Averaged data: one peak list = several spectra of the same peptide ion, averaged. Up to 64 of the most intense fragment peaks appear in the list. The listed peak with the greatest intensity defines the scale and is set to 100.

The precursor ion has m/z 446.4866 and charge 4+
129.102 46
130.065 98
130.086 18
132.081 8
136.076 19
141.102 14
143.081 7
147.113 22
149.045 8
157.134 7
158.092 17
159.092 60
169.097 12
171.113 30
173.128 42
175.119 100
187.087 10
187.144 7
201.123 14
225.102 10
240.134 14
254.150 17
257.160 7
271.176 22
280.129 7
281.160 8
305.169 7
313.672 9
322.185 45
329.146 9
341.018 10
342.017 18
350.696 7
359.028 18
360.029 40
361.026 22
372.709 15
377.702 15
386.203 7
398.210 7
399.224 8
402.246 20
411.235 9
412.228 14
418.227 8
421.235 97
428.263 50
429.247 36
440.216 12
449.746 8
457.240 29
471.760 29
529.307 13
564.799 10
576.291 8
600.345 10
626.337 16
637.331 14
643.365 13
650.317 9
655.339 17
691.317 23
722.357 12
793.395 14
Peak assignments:
158.092: y(1)-NH3
159.092: immonium W
175.119: y(1)
240.134: b(2)-NH3
257.160: b(2)
281.160: y(7)^3
313.672: y(5)-NH3^2
322.185: y(5)^2
329.146: int QEA
372.709: y(6)^2
386.203: b(3)
412.228: y(7)-H2O^2
421.235: y(7)^2
429.247: a(4)
440.216: b(4)-NH3
457.240: b(4)
471.760: y(8)^2
564.799: y(9)^2
626.337: y(5)-NH3
637.331: b(6)-H2O
643.365: y(5)
655.339: b(6)
Best match: KQEAPTWTPTPNTRR - 99%
Modified residues: none
Calculated mass: 1781.9173 Da
Intensity explained: 43%
Backbone bonds with an ion: 9 of 14
From protein: Probable L,D-transpeptidase ErfK/SrfK (erfK, P39176)
Organism: Escherichia coli
Order not fixed by the main ion series: K1-Q2, P5-T6, P11-R14

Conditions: This sample is of Escherichia coli origin. Acquired with HCD fragmentation.